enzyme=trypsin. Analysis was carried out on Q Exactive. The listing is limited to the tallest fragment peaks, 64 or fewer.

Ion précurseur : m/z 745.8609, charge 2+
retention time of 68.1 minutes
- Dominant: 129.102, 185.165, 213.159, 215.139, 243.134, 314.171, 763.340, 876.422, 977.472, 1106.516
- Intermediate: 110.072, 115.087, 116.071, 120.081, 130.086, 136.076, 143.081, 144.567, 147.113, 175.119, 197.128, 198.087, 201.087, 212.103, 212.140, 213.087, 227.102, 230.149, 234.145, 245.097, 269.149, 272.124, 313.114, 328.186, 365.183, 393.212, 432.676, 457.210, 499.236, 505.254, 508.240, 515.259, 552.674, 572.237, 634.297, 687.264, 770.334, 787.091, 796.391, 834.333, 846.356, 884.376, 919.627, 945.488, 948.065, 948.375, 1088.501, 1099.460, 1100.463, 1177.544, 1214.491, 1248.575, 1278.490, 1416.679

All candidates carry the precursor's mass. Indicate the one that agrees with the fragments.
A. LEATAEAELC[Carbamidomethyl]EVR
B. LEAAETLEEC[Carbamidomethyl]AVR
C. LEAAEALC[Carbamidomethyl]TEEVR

The peptide is LEAAETLEEC[Carbamidomethyl]AVR (B).

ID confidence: 99%
Matched peaks: y1 = 175.12; y4 = 505.25; y5 = 634.30; y6 = 763.34; y7 = 876.42; y8 = 977.47; y9 = 1106.52; y10 = 1177.54; b2 = 243.13; b3 = 314.17; y9-H2O = 1088.50; a2 = 215.14; int. EAA = 272.12
Further peaks fit a co-eluting peptide: LVDSQNFDDYM[Oxidation]K (2+), giving y1 = 147.11; b2 = 213.16; b3 = 328.19; y3 = 457.21; y4 = 572.24; y5 = 687.26; y6 = 834.33; y7 = 948.38; y10 = 1278.49